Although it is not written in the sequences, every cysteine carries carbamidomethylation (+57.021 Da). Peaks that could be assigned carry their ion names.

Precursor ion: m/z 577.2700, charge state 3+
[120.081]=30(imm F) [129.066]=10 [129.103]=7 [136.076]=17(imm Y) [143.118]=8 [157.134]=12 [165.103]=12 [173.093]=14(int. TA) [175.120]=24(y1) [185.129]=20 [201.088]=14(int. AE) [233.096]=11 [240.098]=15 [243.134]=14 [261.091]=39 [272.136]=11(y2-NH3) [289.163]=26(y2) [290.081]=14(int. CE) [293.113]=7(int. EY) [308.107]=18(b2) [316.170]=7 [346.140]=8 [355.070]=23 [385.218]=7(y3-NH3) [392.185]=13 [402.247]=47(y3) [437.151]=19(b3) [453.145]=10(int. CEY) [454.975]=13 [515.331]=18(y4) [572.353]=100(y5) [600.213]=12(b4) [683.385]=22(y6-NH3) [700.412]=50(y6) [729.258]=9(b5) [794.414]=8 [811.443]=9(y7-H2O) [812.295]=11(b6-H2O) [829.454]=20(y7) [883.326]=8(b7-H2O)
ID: FCEYETAEQGLLNR
Confidence: high, 99%
Modifications: only the fixed ones; Theoretical neutral mass: 1728.7777 Da; Error: +6.0 ppm; Matched intensity: 70%; Observed mass: 1728.788 Da; Residues the ladder does not order: F1-C2, T6-A7

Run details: The biological material was derived from Homo sapiens. Conditions of this sample: strain: HEK293T; material: cells; method: Q Exactive, data-dependent MS/MS. Digestion of the proteins employed trypsin. Peptide fragmentation: HCD.